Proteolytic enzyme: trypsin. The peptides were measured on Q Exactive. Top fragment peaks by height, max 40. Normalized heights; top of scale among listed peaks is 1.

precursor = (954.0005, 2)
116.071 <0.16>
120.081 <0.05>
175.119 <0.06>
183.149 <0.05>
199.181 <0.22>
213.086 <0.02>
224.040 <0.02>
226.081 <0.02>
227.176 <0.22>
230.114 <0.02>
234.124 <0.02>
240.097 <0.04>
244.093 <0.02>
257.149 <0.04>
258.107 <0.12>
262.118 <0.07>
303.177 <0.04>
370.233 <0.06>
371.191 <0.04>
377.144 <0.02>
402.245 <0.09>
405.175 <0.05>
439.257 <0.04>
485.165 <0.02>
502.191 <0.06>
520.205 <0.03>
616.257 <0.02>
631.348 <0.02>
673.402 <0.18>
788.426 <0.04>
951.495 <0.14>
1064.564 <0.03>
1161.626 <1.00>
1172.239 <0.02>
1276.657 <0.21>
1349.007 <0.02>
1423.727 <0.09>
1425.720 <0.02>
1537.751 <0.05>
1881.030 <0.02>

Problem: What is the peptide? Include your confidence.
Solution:
- ILE[Methyl]NFDPIYDATVVQR - 90%

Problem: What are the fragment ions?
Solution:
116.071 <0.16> unknown
120.081 <0.05> imm F
175.119 <0.06> y1+
183.149 <0.05> unknown
199.181 <0.22> a2+
213.086 <0.02> DP internal
224.040 <0.02> unknown
226.081 <0.02> unknown
227.176 <0.22> b2+
230.114 <0.02> E[Methyl]N-CO internal
234.124 <0.02> NF-CO internal
240.097 <0.04> E[Methyl]N-H2O internal
244.093 <0.02> unknown
257.149 <0.04> LE[Methyl] internal
258.107 <0.12> E[Methyl]N internal
262.118 <0.07> NF internal
303.177 <0.04> y2+
370.233 <0.06> b3+
371.191 <0.04> LE[Methyl]N internal
377.144 <0.02> NFD internal
402.245 <0.09> y3+
405.175 <0.05> E[Methyl]NF internal
439.257 <0.04> unknown
485.165 <0.02> unknown
502.191 <0.06> unknown
520.205 <0.03> E[Methyl]NFD internal
616.257 <0.02> unknown
631.348 <0.02> b5+
673.402 <0.18> y6+
788.426 <0.04> y7+
951.495 <0.14> y8+
1064.564 <0.03> y9+
1161.626 <1.00> y10+
1172.239 <0.02> unknown
1276.657 <0.21> y11+
1349.007 <0.02> unknown
1423.727 <0.09> y12+
1425.720 <0.02> unknown
1537.751 <0.05> y13+
1881.030 <0.02> unknown

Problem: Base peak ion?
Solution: Peak at m/z 1161.626, assigned y10+: the last 10 residues (PIYDATVVQR), charge 1+.

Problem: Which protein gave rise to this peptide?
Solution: Glutamyl-tRNA(Gln) amidotransferase subunit A (gatA, O06491), residues 95 to 110.

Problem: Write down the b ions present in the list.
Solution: b2, b3 and b5.